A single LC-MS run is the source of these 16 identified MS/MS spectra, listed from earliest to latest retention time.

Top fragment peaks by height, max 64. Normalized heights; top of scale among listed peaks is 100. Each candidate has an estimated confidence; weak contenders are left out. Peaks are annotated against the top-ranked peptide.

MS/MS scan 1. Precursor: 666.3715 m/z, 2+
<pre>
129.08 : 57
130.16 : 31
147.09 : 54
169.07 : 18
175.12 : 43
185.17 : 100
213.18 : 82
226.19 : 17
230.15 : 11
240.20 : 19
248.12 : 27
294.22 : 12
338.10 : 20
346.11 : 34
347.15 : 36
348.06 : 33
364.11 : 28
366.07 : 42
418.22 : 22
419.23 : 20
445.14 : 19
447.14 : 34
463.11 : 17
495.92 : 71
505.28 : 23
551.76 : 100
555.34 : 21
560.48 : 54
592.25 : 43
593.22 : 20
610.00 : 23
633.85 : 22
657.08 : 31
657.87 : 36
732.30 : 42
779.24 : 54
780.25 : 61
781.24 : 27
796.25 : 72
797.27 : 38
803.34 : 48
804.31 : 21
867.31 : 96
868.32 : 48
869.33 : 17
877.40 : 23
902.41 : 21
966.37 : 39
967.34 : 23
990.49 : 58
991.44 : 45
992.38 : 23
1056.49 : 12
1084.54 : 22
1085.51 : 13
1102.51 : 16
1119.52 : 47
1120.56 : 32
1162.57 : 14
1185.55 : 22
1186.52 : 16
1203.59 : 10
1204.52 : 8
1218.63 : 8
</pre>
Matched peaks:
  185.17 a2
  213.18 b2
  495.92 y9^2
  780.25 y7
  990.49 y9
  129.08 y1-H2O
  147.09 y1
  560.48 y10^2
  1119.52 y10
  991.44 y9 iso1
  447.14 y8^2
  1120.56 y10 iso1
  657.08 parent-H2O^2
  248.12 y2
  781.24 y7 iso1
  610.00 y11^2
  1185.55 b11
  1084.54 b10
  1186.52 b11 iso1
  1102.51 y10-NH3
  1085.51 b10 iso1
  230.15 y2-H2O
  1218.63 y11
Peptide: LVEPLRATCTTK (90%)
Precursor neutral mass: 1330.728 Da

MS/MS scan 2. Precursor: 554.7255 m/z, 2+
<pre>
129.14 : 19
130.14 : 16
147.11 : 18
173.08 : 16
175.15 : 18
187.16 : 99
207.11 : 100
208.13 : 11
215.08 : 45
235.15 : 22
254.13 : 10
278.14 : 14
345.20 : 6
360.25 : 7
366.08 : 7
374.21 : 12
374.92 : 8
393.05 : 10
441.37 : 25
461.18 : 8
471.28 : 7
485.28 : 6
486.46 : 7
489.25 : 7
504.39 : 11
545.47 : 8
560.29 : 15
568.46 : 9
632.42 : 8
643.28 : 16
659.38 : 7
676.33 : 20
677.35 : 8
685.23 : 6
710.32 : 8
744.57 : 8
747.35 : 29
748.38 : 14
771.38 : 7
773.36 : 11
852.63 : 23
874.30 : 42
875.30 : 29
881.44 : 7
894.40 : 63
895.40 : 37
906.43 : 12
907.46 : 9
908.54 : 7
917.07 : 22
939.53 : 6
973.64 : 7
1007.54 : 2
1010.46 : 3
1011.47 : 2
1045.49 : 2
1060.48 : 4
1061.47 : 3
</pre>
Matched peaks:
  207.11 a2
  874.30 y7
  875.30 y7 iso1
  235.15 b2
  129.14 y1-H2O
  147.11 y1
  643.28 y5
  278.14 y2
  393.05 y3
  771.38 y6
Peptide: SFCQSYDMK (90%)
Precursor neutral mass: 1107.436 Da

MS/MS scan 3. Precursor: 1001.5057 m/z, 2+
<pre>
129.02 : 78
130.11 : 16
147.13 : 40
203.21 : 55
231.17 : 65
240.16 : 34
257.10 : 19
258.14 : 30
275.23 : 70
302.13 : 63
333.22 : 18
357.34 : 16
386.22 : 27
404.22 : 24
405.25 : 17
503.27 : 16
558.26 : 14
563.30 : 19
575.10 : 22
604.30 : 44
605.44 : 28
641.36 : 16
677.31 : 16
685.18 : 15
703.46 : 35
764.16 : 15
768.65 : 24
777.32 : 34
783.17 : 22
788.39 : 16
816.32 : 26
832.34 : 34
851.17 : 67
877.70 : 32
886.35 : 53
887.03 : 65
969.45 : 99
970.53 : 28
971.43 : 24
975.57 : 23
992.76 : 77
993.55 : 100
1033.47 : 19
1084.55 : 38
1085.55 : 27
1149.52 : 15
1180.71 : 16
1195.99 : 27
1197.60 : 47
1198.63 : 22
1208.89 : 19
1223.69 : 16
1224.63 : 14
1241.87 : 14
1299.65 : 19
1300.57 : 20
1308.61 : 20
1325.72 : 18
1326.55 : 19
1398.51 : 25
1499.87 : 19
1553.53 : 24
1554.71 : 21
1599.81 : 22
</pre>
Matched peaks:
  969.45 y8
  129.02 y1-H2O
  992.76 parent-H2O^2
  275.23 y2
  851.17 y14^2
  231.17 b2
  302.13 b3
  203.21 a2
  886.35 y15^2
  1197.60 y10
  604.30 y5
  147.13 y1
  1084.55 y9
  703.46 y6
  832.34 y7
  777.32 y13^2 or a7
  258.14 y2-NH3
  970.53 y8 iso1
  386.22 y3-H2O
  1085.55 y9 iso1
  1398.51 b12
  404.22 y3
  1198.63 y10 iso1
  1308.61 y11-NH3
  1299.65 b11
  1033.47 b9
  563.30 b5
  257.10 y2-H2O
  1325.72 y11
  503.27 y4
  677.31 b6
  788.39 b7-NH3
Peptide: MVAFNNQIDHEVTVEKK (99%)
Formula: C87H140N24O28S; Monoisotopic mass: 2000.9990 Da; Precursor neutral mass: 2000.997 Da

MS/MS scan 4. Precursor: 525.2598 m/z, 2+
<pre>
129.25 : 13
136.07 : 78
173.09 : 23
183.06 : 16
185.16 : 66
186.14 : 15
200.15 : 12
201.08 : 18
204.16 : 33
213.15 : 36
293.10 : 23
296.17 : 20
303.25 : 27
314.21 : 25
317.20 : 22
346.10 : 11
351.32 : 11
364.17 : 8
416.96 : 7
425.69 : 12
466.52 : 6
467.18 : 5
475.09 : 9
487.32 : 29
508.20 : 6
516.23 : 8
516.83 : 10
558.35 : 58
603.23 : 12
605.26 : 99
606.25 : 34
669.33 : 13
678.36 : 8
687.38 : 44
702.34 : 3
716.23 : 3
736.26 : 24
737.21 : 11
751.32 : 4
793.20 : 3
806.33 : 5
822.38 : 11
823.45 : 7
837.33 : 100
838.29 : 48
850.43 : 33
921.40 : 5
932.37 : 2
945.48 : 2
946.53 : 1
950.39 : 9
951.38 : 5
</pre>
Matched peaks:
  837.33 y7
  605.26 y5
  185.16 a2
  838.29 y7 iso1
  213.15 b2
  606.25 y5 iso1
  303.25 y5^2
  314.21 b3
  736.26 y6
  296.17 b3-H2O
  737.21 y6 iso1
  950.39 y8
  516.23 parent-H2O^2
  508.20 y4
  951.38 y8 iso1
  932.37 y8-H2O
Peptide: VLTMPETCR (90%)
Precursor neutral mass: 1048.505 Da

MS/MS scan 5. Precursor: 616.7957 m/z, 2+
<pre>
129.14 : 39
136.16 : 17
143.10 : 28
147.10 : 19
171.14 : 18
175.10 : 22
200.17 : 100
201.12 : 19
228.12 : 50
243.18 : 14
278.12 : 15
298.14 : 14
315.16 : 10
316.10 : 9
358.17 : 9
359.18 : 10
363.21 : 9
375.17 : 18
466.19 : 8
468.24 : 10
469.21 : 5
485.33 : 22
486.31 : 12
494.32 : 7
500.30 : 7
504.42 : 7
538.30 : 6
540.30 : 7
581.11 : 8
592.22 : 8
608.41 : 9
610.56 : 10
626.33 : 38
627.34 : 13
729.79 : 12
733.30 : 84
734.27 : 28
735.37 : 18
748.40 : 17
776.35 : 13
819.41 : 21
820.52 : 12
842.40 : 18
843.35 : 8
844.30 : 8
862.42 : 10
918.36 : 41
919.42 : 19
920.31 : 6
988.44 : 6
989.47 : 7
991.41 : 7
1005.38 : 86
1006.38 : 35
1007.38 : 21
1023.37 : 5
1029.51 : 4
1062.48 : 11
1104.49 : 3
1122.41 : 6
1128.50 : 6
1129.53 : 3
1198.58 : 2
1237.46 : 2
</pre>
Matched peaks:
  200.17 a2
  1005.38 y9
  733.30 y6
  228.12 b2
  918.36 y8
  1006.38 y9 iso1
  734.27 y6 iso1
  175.10 y1
  919.42 y8 iso1
  375.17 y3
  278.12 y2
  298.14 b3-NH3
  315.16 b3
  358.17 y3-NH3
  500.30 b5
  494.32 y9-H2O^2
  988.44 y9-NH3
Peptide: NLSGQPNFPCR (90%)
Precursor neutral mass: 1231.577 Da

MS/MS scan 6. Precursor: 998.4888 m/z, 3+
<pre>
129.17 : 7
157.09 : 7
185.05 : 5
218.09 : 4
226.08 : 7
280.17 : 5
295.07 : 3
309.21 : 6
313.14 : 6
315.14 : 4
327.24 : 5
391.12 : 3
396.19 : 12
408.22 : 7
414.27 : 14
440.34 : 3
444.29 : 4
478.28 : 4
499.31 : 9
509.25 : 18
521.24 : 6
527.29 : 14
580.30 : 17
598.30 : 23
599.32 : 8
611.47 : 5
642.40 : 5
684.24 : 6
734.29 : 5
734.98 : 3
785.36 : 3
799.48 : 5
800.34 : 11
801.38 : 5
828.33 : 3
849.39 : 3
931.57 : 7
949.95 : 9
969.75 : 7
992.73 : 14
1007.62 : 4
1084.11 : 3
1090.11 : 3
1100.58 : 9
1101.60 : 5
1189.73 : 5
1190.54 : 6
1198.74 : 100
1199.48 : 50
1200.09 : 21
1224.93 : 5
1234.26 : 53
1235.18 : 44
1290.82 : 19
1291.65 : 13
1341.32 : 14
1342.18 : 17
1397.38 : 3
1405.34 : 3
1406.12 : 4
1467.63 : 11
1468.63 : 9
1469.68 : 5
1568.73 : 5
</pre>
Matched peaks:
  1198.74 y23^2
  1234.26 y24^2
  598.30 b6
  1290.82 y25^2
  509.25 b5-H2O
  580.30 b6-H2O
  1341.32 y26^2
  527.29 b5
  992.73 parent-H2O^3
  414.27 b4
  396.19 b4-H2O
  1467.63 y14
  800.34 y7
  1468.63 y14 iso1
  499.31 a5
  949.95 y18^2 or b28^3
  1100.58 y21^2
  599.32 b6 iso1
  129.17 y1-H2O
  313.14 b3
  801.38 y7 iso1
  1189.73 y23-H2O^2
  642.40 y12^2
  799.48 y23^3
  185.05 b2
  1568.73 y15
  218.09 y2
  1007.62 y19^2
  444.29 y4
  295.07 b3-H2O
  1405.34 y27^2
Peptide: SPQTLAPVGEDAMKTPSPAAEDAREPEAK (99%)
Formula: C126H205N35O47S; Monoisotopic mass: 2992.4448 Da; Precursor neutral mass: 2992.445 Da

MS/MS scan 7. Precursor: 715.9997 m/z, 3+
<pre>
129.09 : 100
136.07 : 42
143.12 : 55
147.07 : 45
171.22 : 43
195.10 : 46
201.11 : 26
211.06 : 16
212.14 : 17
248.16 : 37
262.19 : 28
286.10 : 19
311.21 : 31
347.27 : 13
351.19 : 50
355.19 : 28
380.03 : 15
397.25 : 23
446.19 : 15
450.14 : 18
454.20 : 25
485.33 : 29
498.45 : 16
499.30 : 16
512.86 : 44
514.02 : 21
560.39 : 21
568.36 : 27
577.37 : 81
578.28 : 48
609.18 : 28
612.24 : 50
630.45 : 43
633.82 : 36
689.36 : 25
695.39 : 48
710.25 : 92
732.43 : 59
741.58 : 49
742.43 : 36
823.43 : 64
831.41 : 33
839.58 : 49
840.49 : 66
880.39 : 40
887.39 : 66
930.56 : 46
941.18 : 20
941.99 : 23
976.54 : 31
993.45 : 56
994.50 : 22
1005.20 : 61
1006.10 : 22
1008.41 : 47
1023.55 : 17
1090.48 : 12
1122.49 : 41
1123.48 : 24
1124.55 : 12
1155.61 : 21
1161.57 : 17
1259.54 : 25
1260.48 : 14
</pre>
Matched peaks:
  129.09 y1-H2O
  710.25 parent-H2O^3
  577.37 b10^2
  887.39 b8
  1005.20 y18^2
  993.45 y9
  612.24 b6
  351.19 y3
  195.10 b2
  147.07 y1
  512.86 b9^2
  630.45 y11^2
  1122.49 y10
  880.39 y8
  248.16 y2
  633.82 b11^2
  976.54 y17^2
  568.36 b10-H2O^2
  1259.54 y11
  1123.48 y10 iso1
  994.50 y9 iso1
  450.14 y4
  1260.48 y11 iso1
Peptide: HGTNSDFQHELTDITVCTK (90%)
Precursor neutral mass: 2144.977 Da

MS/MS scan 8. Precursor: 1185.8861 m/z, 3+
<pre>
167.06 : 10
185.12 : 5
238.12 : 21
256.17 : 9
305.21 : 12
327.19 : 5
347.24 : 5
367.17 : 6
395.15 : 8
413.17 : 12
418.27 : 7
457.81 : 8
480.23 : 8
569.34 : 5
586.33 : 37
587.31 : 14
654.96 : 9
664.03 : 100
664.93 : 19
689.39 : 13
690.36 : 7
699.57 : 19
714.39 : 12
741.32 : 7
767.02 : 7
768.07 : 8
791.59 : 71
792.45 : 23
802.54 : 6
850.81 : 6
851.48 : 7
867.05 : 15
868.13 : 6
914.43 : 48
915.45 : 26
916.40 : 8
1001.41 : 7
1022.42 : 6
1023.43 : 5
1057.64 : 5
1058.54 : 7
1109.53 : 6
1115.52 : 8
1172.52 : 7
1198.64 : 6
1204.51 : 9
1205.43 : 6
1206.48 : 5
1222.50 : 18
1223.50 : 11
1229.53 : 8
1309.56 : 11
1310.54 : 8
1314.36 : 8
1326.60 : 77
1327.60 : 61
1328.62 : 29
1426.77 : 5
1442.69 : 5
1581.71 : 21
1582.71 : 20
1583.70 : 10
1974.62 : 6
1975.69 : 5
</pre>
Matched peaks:
  664.03 y16^2
  1326.60 y16
  791.59 y19^2
  1327.60 y16 iso1
  914.43 y10
  586.33 y6
  915.45 y10 iso1
  1581.71 y19
  1582.71 y19 iso1
  699.57 y17^2
  1222.50 b12
  587.31 y6 iso1
  689.39 y7
  305.21 y3
  1309.56 b13
  1223.50 b12 iso1
  1204.51 b12-H2O
  1310.54 b13 iso1
  457.81 y10^2
  1115.52 y13
  1229.53 y15
  480.23 b5-H2O
  1001.41 y11
  690.36 y7 iso1
  418.27 y4
  1058.54 y12
  1172.52 y14
  1022.42 b10
  1109.53 b11
  1023.43 b10 iso1
Peptide: [+42.0106]-AEPSAATQSHSISSSSFGAEPSAPGGGGSPGACPALGTK (90%)
Precursor neutral mass: 3554.636 Da

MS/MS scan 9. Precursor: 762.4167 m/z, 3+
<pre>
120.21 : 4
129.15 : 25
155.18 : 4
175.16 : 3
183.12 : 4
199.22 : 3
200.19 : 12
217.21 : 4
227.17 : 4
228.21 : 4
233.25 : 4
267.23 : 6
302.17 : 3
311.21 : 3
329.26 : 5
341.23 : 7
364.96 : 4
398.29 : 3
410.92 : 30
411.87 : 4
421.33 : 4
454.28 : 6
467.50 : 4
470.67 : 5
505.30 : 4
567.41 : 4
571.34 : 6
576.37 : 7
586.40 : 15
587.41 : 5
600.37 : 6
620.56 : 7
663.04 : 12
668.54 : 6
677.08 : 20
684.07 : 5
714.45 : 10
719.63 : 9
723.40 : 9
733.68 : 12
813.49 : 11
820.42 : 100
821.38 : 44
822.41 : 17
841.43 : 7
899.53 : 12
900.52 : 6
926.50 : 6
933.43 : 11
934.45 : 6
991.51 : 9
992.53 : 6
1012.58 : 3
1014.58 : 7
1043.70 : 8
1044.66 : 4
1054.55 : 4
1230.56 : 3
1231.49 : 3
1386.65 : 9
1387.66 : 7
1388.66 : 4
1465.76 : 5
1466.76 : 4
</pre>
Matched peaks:
  820.42 y7
  821.38 y7 iso1
  410.92 y7^2
  677.08 b12^2
  200.19 b2
  899.53 b8
  733.68 b13^2
  933.43 y8
  1386.65 y12
  723.40 y6
  1043.70 y18^2
  620.56 b11^2
  576.37 y5
  1387.66 y12 iso1
  571.34 b5
  900.52 b8 iso1
  934.45 y8 iso1
  329.26 b3
  1465.76 b13
  505.30 y4
  1466.76 b13 iso1
  120.21 Imm-F
  183.12 b2-NH3
  175.16 y1
  311.21 b3-H2O
Peptide: AKEEITKVPENLLPFAVQCR (90%)
Precursor neutral mass: 2284.228 Da

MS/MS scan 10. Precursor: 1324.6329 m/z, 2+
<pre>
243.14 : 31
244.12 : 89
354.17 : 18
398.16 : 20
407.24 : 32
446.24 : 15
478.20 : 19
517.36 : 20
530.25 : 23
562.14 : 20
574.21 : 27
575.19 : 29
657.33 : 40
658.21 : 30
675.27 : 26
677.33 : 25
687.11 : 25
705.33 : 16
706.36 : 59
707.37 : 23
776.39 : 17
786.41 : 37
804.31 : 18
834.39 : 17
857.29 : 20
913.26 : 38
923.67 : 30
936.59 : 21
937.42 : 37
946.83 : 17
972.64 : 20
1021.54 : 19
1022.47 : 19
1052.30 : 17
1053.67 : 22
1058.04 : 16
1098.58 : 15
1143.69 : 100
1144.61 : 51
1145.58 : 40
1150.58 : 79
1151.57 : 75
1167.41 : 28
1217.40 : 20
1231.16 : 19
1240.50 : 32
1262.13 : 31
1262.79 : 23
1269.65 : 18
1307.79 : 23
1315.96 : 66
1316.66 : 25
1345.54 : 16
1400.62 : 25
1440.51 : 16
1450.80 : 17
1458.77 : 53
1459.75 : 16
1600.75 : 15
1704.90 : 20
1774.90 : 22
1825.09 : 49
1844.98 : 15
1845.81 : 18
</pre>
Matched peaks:
  244.12 y2 or b3
  1315.96 parent-H2O^2
  706.36 y6
  786.41 b8-H2O
  407.24 y3
  575.19 b6-NH3
  574.21 b6-H2O
  687.11 b7-H2O
  1400.62 y13
  677.33 a7
  707.37 y6 iso1
  972.64 y20^2
  857.29 b9-H2O
  517.36 b5-H2O
  1021.54 y9
  478.20 y4
  804.31 b8
  354.17 b4-H2O
  1845.81 y19 iso1
  776.39 a8
  705.33 b7
  1844.98 y19
Peptide: EGGQYGLVAACAAGGQGHAMIVEAYPK (90%)
Precursor neutral mass: 2647.251 Da

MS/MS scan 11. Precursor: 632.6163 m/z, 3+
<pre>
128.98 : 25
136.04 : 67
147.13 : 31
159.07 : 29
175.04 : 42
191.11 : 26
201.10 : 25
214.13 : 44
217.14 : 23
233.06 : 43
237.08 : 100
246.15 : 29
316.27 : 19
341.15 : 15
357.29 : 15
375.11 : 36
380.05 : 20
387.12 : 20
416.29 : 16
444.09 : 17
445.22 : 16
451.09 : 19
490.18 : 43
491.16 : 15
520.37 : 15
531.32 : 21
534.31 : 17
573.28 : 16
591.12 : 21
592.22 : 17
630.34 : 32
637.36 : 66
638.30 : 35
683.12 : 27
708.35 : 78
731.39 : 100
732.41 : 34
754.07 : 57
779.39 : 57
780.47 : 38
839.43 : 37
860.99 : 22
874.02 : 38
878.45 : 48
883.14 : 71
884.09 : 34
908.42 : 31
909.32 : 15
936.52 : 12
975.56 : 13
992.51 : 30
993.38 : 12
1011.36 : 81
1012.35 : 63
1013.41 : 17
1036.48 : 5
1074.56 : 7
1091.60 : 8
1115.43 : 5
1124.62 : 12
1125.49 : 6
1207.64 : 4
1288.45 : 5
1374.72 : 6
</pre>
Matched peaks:
  237.08 a2
  1011.36 y9
  708.35 y6
  136.04 Imm-Y
  637.36 y5
  1012.35 y9 iso1
  779.39 y7
  490.18 y4
  375.11 y3
  638.30 y5 iso1
  630.34 b12^2
  147.13 y1
  908.42 y8
  246.15 y2
  380.05 b3
  451.09 b4
  491.16 y4 iso1
  909.32 y8 iso1
  357.29 y3-H2O
  1124.62 y10
  1125.49 y10 iso1
  1374.72 y12
Peptide: TYDAASYICEAAFDEVK (90%)
Precursor neutral mass: 1894.827 Da

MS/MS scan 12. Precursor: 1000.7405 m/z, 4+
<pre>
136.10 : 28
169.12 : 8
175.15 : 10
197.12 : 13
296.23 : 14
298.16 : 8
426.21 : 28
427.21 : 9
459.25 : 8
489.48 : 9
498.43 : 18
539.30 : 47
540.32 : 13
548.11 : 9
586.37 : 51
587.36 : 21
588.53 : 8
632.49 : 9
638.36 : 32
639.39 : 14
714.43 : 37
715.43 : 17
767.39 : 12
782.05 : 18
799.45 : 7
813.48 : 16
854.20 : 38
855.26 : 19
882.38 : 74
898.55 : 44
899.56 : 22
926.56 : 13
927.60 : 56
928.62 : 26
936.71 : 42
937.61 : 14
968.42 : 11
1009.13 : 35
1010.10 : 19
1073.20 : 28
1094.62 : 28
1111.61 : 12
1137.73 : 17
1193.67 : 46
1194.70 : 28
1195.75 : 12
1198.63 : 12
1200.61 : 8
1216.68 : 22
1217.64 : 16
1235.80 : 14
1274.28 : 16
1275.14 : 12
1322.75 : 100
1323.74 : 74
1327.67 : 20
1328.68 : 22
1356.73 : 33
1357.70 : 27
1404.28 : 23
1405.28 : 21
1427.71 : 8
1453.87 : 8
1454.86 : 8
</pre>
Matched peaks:
  1322.75 y24^2
  882.38 y24^3
  927.60 y17^2
  1193.67 b11
  898.55 b8
  936.71 y25^3
  854.20 y16^2
  1009.13 y18^2
  1356.73 b12
  1194.70 b11 iso1
  1094.62 b10
  136.10 Imm-Y
  1073.20 y19^2
  1357.70 b12 iso1
  1404.28 y25^2
  1328.68 a12
  1216.68 y22^2
  899.56 b8 iso1
  782.05 y14^2
  498.43 b9^2
  1137.73 y20^2
  813.48 b15^2
  1274.28 y23^2
  296.23 b3-H2O
  175.15 y1
  548.11 b10^2
  632.49 y11^2
  1453.87 b13 or y26^2
  799.45 b7
Peptide: SLLDRLTVPVVYPDGTEQYFGSPSDMASTAENIRDR (99%)
Formula: C173H271N47O60S; Monoisotopic mass: 3998.9320 Da; Precursor neutral mass: 3998.933 Da

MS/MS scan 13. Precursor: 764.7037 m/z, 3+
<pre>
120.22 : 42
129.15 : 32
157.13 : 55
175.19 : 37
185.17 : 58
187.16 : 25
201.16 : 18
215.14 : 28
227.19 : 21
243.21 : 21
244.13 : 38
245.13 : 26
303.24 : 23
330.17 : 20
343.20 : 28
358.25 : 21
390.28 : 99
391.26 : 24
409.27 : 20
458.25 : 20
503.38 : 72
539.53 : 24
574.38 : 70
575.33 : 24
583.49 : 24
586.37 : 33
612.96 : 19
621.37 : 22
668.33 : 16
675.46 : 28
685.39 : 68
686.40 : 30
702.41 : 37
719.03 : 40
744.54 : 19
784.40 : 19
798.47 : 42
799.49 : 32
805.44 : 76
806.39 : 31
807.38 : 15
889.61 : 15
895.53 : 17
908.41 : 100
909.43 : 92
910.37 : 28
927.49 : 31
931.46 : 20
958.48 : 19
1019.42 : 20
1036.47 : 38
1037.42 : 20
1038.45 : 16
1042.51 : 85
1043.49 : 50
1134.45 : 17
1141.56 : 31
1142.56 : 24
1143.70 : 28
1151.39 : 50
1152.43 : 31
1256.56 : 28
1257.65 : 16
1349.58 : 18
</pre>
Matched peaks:
  908.41 y8
  390.28 y3
  1042.51 b9
  805.44 y7
  503.38 y4
  574.38 y5
  685.39 b6
  157.13 y1-H2O
  1151.39 y10
  1043.49 b9 iso1
  798.47 b7
  1036.47 y9
  702.41 y6
  175.19 y1
  586.37 b5
  1141.56 b10
  1152.43 y10 iso1
  927.49 b8
  806.39 y7 iso1
  686.40 b6 iso1
  1256.56 b11
  343.20 b3
  1142.56 b10 iso1
  391.26 y3 iso1
  575.33 y5 iso1
  303.24 y2
  1019.42 y9-NH3
  458.25 b4
  1037.42 y9 iso1
  744.54 b13^2
  1134.45 y10-NH3
  895.53 b16^2
  1257.65 b11 iso1
  668.33 b6-NH3
Peptide: KTLDQVLEDVDQCCQALSQR (90%)
Precursor neutral mass: 2291.089 Da

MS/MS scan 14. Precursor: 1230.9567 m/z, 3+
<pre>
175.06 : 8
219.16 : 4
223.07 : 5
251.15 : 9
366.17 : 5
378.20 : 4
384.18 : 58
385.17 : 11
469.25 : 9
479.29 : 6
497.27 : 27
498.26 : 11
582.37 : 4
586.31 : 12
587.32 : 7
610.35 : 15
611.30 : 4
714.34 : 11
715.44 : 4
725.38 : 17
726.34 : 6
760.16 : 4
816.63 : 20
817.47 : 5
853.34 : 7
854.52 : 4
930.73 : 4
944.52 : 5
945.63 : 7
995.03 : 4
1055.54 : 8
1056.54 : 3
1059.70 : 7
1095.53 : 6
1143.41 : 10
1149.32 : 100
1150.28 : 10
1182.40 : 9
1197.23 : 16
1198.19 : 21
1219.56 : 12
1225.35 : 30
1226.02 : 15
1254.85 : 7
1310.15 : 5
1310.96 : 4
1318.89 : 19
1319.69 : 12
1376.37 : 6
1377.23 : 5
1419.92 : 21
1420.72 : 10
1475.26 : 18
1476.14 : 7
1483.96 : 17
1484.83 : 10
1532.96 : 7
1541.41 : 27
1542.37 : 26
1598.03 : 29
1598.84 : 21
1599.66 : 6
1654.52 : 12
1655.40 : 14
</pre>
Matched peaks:
  1149.32 y28^3
  384.18 b3
  1225.35 parent-H2O^3
  1598.03 y26^2
  497.27 b4
  1541.41 y25^2
  1419.92 y23^2
  816.63 y13^2
  1318.89 y21^2
  1483.96 y24^2
  725.38 b6
  1197.23 y19^2
  610.35 b5
  1654.52 y27^2
  714.34 y6 or b12-H2O^2
  385.17 b3 iso1
  498.26 b4 iso1
  469.25 a4
  175.06 y1
  1055.54 b9
  1059.70 y17^2
  853.34 b7
  1254.85 y20^2
  479.29 b4-H2O
  726.34 b6 iso1
  1376.37 y22^2
  366.17 b3-H2O
  930.73 y15^2
  582.37 a5
  995.03 y16^2
  611.30 b5 iso1
  219.16 a2
  854.52 b7 iso1
  760.16 y12^2
  1056.54 b9 iso1
Peptide: FVHLLDQSDQDFQEELDLMKMREEVITLIR (99%)
Formula: C162H260N42O52S2; Monoisotopic mass: 3689.8433 Da; Precursor neutral mass: 3689.848 Da

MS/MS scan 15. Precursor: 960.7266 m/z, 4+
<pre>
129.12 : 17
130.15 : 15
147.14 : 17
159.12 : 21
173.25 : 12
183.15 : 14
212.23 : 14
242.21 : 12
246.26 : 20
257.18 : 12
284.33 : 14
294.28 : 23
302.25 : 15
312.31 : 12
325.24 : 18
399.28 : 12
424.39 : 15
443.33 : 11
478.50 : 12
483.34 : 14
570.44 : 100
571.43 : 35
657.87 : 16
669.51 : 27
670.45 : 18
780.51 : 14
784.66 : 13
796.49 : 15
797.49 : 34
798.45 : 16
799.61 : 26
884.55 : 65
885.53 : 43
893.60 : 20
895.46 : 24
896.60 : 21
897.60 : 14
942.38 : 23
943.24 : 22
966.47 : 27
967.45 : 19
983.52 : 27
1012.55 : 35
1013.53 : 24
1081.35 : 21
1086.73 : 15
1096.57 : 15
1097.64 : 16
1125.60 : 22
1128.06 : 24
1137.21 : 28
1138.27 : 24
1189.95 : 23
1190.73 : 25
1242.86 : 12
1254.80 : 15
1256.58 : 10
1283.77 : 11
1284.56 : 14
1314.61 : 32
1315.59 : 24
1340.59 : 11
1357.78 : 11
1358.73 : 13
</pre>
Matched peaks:
  570.44 y5
  884.55 y8
  885.53 y8 iso1
  571.43 y5 iso1
  1012.55 y9
  797.49 y7 or b7
  1314.61 b11
  1137.21 b20^2
  669.51 y6
  966.47 b8-NH3
  983.52 b8
  799.61 b14^2
  1315.59 b11 iso1
  1128.06 b20-H2O^2
  1013.53 y9 iso1
  1125.60 y10
  159.12 Imm-W
  246.26 y2
  967.45 b8-NH3 iso1
  129.12 y1-H2O
  147.14 y1
  657.87 b11^2
  1086.73 b19^2
  1254.80 y23-H2O^2
  1096.57 b9
  483.34 b4
  780.51 y7-NH3 or b7-NH3
  784.66 y14^2
  399.28 b7^2 or y7^2
  242.21 b4^2
  1357.78 y12
  1283.77 b23-H2O^2
  1256.58 y11
Peptide: QTRPVQSWLCDPDAMEQGETPLTMLQSQVPNIVK (90%)
Precursor neutral mass: 3838.877 Da

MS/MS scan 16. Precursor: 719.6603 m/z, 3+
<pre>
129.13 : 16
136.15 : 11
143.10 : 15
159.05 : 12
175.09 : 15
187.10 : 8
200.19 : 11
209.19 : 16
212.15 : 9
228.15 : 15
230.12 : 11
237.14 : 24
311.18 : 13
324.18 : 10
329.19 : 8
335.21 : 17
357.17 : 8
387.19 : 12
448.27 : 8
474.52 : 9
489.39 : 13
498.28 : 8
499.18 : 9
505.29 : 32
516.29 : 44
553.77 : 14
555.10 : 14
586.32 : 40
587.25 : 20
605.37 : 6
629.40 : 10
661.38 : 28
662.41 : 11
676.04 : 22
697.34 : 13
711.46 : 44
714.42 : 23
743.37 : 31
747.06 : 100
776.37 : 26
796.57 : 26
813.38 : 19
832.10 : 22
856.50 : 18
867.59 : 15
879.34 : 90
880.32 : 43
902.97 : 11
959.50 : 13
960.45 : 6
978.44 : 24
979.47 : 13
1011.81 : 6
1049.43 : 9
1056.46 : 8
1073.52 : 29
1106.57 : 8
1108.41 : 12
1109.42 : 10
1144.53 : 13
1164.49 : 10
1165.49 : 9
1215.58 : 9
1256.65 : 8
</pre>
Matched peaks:
  879.34 y9
  516.29 y11-H2O^2
  880.32 y9 iso1
  586.32 b6
  505.29 y5
  661.38 y7
  776.37 y8
  978.44 y10
  587.25 b6 iso1
  335.21 y3
  129.13 y1-H2O
  143.10 b2
  555.10 b10^2
  697.34 b7-H2O
  979.47 y10 iso1
  311.18 b4-H2O
  1108.41 b10
  230.12 b3
  902.97 b18-H2O^2
  662.41 y7 iso1
  1164.49 y12
  1109.42 b10 iso1
  1049.43 y11
  212.15 b3-H2O
  1165.49 y12 iso1
  448.27 y4
  329.19 b4
Peptide: AASVQEEFMDAVCDGVGLGMK (90%)
Precursor neutral mass: 2155.959 Da

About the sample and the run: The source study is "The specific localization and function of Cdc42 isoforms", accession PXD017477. Origin (species): Homo sapiens. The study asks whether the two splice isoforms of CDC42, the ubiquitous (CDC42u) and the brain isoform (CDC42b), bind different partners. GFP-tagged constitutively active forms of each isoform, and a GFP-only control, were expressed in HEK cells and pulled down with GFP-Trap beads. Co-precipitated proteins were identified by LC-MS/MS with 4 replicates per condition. GFP-Trap pull-down from transfected HEK cell lysates, on-bead trypsin/LysC digestion, C18 StageTip desalting; nanoLC C18 50 cm, 100 min gradient, Orbitrap Fusion with HCD and ion-trap MS/MS; Sequest HT/Proteome Discoverer search results (.msf). Recorded for this sample: strain: HEK; material: cell lysate; extract: GFP-Trap immunoprecipitation, on-bead trypsin/LysC digest; time: 2 days after transfection. Proteolysis was carried out with trypsin. Tandem mass spectra were obtained on Orbitrap Fusion by means of HCD fragmentation. Fragment masses are of low resolution, good to about 0.5 m/z.